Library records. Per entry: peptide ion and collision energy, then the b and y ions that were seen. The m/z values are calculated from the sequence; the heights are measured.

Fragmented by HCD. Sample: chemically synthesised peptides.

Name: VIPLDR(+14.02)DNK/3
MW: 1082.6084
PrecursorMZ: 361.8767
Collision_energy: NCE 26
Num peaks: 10
147.11 50 y1
213.16 130 b2
261.16 200 y2
331.17 20 y5(2+)
387.71 80 y6(2+)
436.24 999 y7(2+)
492.78 20 y8(2+)
546.30 40 y4
661.33 190 y5
774.41 210 y6

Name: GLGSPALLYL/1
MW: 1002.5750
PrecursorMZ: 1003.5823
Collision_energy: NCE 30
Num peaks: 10
171.11 90 b2
228.13 50 b3
295.17 200 y2
315.17 200 b4
412.22 80 b5
483.26 480 b6
596.34 999 b7
689.42 470 y6
709.42 689 b8
872.49 190 b9

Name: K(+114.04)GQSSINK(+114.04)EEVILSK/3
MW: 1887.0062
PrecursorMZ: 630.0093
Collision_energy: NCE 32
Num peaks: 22
147.11 340 y1
234.14 859 y2
300.17 140 b2
347.23 789 y3
428.23 220 b3
460.31 400 y4
515.26 150 b4
530.31 210 y8(2+)
536.28 110 b8(2+)
559.38 300 y5
587.33 270 y9(2+)
600.80 50 b9(2+)
602.29 420 b5
687.39 140 y11(2+)
688.42 649 y6
714.86 110 b11(2+)
715.37 380 b6
730.90 50 y12(2+)
817.47 999 y7
829.42 180 b7
1059.60 200 y8
1173.65 170 y9

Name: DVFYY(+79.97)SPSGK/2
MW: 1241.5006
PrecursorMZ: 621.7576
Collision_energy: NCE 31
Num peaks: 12
147.11 20 y1
204.13 50 y2
215.10 440 b2
291.17 30 y3
362.17 130 b3
388.22 370 y4
441.18 160 y7(2+)
475.25 310 y5
514.71 390 y8(2+)
718.28 999 y6
881.34 909 y7
1028.41 659 y8

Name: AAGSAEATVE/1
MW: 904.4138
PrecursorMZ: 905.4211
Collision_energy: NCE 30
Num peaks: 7
200.10 183 b3
247.13 239 y2
287.14 492 b4
358.17 464 b5
487.21 999 b6
558.25 661 b7
659.30 563 b8

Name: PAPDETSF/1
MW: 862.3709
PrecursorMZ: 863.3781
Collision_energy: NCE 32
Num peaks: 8
169.10 230 b2
253.12 100 y2
381.18 150 b4
510.22 150 b5
611.27 80 b6
695.29 999 y6
698.30 70 b7
766.33 140 y7

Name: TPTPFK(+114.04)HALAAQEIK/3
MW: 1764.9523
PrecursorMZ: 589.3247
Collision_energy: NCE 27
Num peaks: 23
147.11 270 y1
199.11 270 b2
260.20 200 y2
300.16 90 b3
462.24 70 b7(2+)
490.78 30 y9(2+)
497.76 60 b8(2+)
517.30 260 y4
554.30 80 b9(2+)
588.34 240 y5
589.82 639 b10(2+)
611.85 40 y10(2+)
659.37 210 y6
685.38 100 y11(2+)
689.37 70 b12(2+)
733.91 999 y12(2+)
753.89 130 b13(2+)
772.46 170 y7
784.43 440 y13(2+)
810.43 30 b14(2+)
832.96 90 y14(2+)
843.49 140 y8
980.55 60 y9

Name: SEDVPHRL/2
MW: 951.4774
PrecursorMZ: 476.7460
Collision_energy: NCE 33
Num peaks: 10
217.08 270 b2
261.66 130 y4(2+)
288.20 50 y2
311.20 20 y5(2+)
332.11 579 b3
425.26 70 y3
431.18 10 b4
522.31 999 y4
621.38 160 y5
736.41 260 y6

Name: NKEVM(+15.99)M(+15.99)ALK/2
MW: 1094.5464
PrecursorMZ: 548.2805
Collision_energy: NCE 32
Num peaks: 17
147.11 567 y1
243.15 405 b2
260.20 189 y2
313.16 108 y5(2+)
331.23 81 y3
372.19 419 b3
383.17 203 b6(2+)
418.69 67 b7(2+)
471.26 95 b4
478.27 122 y4
491.26 459 y8(2+)
618.29 40 b5
625.30 243 y5
724.37 621 y6
836.36 162 b7
853.42 999 y7
949.45 95 b8

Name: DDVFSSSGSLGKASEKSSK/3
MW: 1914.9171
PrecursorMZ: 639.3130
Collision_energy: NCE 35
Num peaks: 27
147.11 260 y1
231.06 749 b2
234.14 180 y2
321.18 270 y3
330.13 420 b3
449.27 120 y4
461.25 40 y9(2+)
477.20 20 b4
517.80 50 y10(2+)
561.31 80 y11(2+)
578.31 40 y5
589.82 140 y12(2+)
633.34 270 y13(2+)
665.35 140 y6
676.85 470 y14(2+)
720.37 999 y15(2+)
736.38 220 y7
793.90 939 y16(2+)
843.44 80 y17(2+)
864.48 50 y8
921.50 270 y9
1034.58 80 y10
1121.62 50 y11
1178.64 60 y12
1265.67 30 y13
1352.70 20 y14
1439.73 10 y15

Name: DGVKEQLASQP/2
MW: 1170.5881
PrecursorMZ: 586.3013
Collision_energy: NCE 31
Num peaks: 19
116.07 999 y1
173.06 20 b2
244.13 70 y2
272.12 60 b3
329.16 90 b6(2+)
331.16 30 y3
385.71 190 b7(2+)
400.22 40 b4
421.22 150 b8(2+)
464.74 100 b9(2+)
500.28 20 y9(2+)
528.77 20 b10(2+)
529.26 90 b5
657.32 500 b6
770.40 500 b7
841.44 320 b8
900.48 20 y8
928.47 140 b9
1056.53 180 b10